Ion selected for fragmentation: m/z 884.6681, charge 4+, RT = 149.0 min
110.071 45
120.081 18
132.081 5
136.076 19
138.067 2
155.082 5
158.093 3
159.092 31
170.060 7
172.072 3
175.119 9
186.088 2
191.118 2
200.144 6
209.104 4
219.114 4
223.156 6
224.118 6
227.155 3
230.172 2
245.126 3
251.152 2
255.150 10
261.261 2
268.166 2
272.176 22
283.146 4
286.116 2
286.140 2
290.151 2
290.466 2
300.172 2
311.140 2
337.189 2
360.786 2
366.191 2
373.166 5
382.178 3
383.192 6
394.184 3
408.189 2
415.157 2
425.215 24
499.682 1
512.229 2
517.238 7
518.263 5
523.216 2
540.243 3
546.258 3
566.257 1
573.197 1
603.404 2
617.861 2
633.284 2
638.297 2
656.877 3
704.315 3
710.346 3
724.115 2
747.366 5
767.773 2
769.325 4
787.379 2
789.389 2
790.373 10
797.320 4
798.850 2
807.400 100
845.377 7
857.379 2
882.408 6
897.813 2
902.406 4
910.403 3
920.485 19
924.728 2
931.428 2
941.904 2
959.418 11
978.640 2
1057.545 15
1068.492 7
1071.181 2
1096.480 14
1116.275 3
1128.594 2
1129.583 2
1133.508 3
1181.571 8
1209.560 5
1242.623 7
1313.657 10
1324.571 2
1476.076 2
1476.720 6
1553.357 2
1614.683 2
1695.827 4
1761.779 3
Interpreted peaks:
y1	175.119
y3	425.215
y4	540.243
y6	710.346
y7	807.400
y8	920.485
y9	1057.545
y10	1128.594
y11	1242.623
y12	1313.657
y13	1476.720
b2	300.172
b6	787.379
b6^2	394.184
b7	902.406
b8	959.418
b9	1096.480
b10	1209.560
b17^3	638.297
y1-NH3	158.093
y2-NH3	245.126
y3-NH3	408.189
y4-NH3	523.216
y7-H2O	789.389
y7-NH3	790.373
a2	272.176
a8	931.428
a9	1068.492
a10	1181.571
int PG	155.082
int NG	172.072
int AN	186.088
int FA-CO	191.118
int AH	209.104
int FA	219.114
int HI-CO	223.156
int HI	251.152
int IPG	268.166
int FY-CO	283.146
int NGN	286.116
int GLD	286.140
int FAA	290.151
int FY	311.140
int AFY	382.178
int PGLD	383.192
int NGNE	415.157
int PGLDY	546.258
int PGLDYS	633.284
imm H	110.071
imm F	120.081
imm Y	136.076
imm W	159.092
Sequences that fit:
* WIDTDRDGHINGNEFAAFYANAHIPGLDYSR 99%
Monoisotopic mass: 3534.6341 Da
Share of listed intensity explained: 76%
Cleavages seen: 18 of 30
Measured neutral mass: 3534.643 Da
Order taken from the database: W1-I2, D3-R6, N11-A17, G26-L27, Y29-S30

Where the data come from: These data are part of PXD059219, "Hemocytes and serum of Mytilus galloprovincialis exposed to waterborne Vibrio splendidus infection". The biological source of the sample is Mytilus galloprovincialis. For digestion, trypsin was used. Mass spectrometer used: LTQ Orbitrap Elite.